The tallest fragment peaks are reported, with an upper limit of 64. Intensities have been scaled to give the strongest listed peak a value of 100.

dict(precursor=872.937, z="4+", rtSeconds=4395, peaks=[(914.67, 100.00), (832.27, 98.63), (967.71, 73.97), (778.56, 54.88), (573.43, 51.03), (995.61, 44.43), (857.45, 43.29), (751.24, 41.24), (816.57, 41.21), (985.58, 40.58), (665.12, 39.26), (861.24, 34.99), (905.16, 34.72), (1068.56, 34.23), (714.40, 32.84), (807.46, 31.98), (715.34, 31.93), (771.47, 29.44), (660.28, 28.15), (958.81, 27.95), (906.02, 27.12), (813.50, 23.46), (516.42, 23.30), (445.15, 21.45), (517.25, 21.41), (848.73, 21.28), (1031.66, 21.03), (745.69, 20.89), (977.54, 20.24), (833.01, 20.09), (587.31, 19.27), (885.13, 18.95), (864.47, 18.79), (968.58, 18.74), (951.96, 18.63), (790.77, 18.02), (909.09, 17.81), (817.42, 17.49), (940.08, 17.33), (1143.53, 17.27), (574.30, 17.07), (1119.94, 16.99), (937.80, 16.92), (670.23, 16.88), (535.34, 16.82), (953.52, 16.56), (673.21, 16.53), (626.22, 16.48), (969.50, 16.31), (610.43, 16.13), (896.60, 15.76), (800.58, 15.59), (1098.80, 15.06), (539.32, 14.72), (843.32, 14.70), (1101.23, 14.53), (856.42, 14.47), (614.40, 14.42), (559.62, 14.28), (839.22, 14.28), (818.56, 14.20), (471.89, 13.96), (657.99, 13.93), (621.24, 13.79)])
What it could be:
  RLNDDEPIDFLVQGTLYPDVVESGGGEGAANIK [highly likely]
Modified residues: none
Molecular formula: C152H238N40O54
Theoretical neutral mass: 3487.7107 Da
Bond coverage: 12 of 32
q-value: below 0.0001
Protein: GMP synthase [glutamine-hydrolyzing] (guaA, U1GDI8)
Position in protein: 315-347
Fragment matches:
mz,ion
516.42,y5
573.43,y6 +G
816.57,y9 +GGE
832.27,y17 2+
967.71,y20 2+ +GTL
1031.66,y21 2+ +Q
614.40,b5
953.52,b8 +EPI
1068.56,b9 +D
665.12,b11 2+ +FL
714.40,b12 2+ +V
778.56,b13 2+ +Q
857.45,b15 2+ +GT
995.61,b17 2+ +LY
905.16,b16-H2O 2+
574.30,y6 isotope
817.42,y9 isotope

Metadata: Sample from Cutibacterium granulosum DSM 20700. Digestion: trypsin. Instrument used: Orbitrap Fusion Lumos. Fragmentation used: CID. Fragment masses are of low resolution, good to about 0.5 m/z.